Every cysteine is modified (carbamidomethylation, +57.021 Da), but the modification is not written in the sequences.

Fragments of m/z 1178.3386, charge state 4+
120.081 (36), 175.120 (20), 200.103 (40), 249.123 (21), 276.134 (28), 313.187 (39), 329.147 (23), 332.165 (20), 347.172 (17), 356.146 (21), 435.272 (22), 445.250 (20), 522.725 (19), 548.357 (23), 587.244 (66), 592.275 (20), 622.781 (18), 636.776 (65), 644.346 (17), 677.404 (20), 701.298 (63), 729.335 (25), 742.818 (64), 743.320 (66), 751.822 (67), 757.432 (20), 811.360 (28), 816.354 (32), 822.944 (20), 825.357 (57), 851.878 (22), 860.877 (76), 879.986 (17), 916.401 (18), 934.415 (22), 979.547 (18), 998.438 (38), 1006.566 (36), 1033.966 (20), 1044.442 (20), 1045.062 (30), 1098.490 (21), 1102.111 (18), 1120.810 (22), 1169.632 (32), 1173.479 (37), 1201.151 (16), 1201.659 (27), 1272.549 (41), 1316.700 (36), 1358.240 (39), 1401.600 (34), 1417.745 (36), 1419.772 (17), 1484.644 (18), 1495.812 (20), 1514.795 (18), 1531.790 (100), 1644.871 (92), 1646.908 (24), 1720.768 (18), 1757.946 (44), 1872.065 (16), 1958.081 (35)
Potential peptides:
- PEEVHHGEEEVETFAFQAEIAQLMSLIINTFYSNKEIFLR isolated at M+1 (confidence 0.90)
Calculated monoisotopic mass: 4708.3159 Da
Explained intensity: 86%
Bonds covered: 28 of 39
Protein's organism: Homo sapiens
Precursor neutral mass: 4709.325 Da (M+1 peak)
Order not fixed by the main ion series: P1-E3, V4-H5, G7-E9, A21-L23, S25-L26, S33-K35, F38-L39
Interpreted peaks:
120.081 36 immonium F
175.120 20 y_1
200.103 40 internal QA
249.123 21 internal TF
276.134 28 internal FQ
313.187 39 internal IAQ
329.147 23 internal QAE
332.165 20 internal LMS
347.172 17 internal AFQ
356.146 21 b_3
435.272 22 y_3
445.250 20 internal LMSL
522.725 19 b_9^2+
548.357 23 y_4
587.244 66 b_10^2+
592.275 20 b_5
622.781 18 n/a
636.776 65 b_11^2+
644.346 17 n/a
677.404 20 y_5
701.298 63 b_12^2+
729.335 25 b_6
742.818 64 b_13-H2O^2+
743.320 66 b_13-H2O^2+ iso1
751.822 67 b_13^2+
757.432 20 n/a
811.360 28 n/a
816.354 32 b_14-H2O^2+
822.944 20 y_13^2+
825.357 57 b_14^2+
851.878 22 b_15-H2O^2+
860.877 76 b_15^2+
879.986 17 n/a
916.401 18 n/a
934.415 22 b_16^2+
979.547 18 y_16^2+
998.438 38 b_17^2+
1006.566 36 y_8
1033.966 20 b_18^2+
1044.442 20 b_9
1045.062 30 y_17^2+
1098.490 21 b_19^2+
1102.111 18 n/a
1120.810 22 n/a
1169.632 32 y_9
1173.479 37 b_10
1201.151 16 y_20^2+
1201.659 27 y_20^2+ iso1
1272.549 41 b_11
1316.700 36 y_10
1358.240 39 n/a
1401.600 34 b_12
1417.745 36 y_11
1419.772 17 n/a
1484.644 18 b_13-H2O
1495.812 20 n/a
1514.795 18 n/a
1531.790 100 y_12
1644.871 92 y_13
1646.908 24 n/a
1720.768 18 b_15
1757.946 44 y_14
1872.065 16 n/a
1958.081 35 y_16

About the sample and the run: organism=Homo sapiens. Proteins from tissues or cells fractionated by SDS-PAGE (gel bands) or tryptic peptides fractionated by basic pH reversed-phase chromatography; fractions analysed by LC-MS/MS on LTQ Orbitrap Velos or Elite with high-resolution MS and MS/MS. Sample conditions: clinical group: histologically normal; time: fetal; material: ovary; extract: basic reversed-phase peptide fractionation; method: basic reversed-phase fractionation, LTQ Orbitrap Elite; fraction: 06. Digestion enzyme: trypsin. Note that fragmentation was by HCD.